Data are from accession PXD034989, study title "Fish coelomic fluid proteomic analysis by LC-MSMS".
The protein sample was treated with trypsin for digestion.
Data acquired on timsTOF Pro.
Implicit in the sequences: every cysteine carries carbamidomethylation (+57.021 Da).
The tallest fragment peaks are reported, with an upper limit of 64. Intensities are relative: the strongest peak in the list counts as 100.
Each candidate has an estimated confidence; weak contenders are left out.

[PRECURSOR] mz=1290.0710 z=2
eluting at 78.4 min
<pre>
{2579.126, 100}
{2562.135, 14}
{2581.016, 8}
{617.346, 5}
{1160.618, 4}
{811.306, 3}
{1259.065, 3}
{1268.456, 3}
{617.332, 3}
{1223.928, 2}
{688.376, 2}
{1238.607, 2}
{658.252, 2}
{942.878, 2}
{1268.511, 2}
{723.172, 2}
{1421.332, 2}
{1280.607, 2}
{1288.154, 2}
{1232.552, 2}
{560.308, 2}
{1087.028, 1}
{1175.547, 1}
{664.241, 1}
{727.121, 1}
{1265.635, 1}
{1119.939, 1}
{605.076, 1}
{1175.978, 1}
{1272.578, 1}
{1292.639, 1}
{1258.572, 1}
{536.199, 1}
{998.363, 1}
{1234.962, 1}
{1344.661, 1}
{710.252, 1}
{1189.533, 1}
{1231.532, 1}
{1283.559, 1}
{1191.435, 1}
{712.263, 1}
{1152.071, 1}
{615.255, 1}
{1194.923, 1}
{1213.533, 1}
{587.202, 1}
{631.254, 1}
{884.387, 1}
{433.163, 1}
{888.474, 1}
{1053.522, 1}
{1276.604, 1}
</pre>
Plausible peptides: {"DCMGVFTDAGLM(+15.99)FQSNTAGGTNIR": "90%"}
Formula: C106H167N31O38S3 | Calculated monoisotopic mass: 2578.1250 Da | Share of listed intensity explained: 57%
Ion assignments: 560.308 (y5), 617.332 (y6), 688.376 (y7), 710.252 (b6), 811.306 (b7), 1087.028 (y21^2), 1232.552 (y23^2), 1265.635 (y12), 2579.126 (precursor)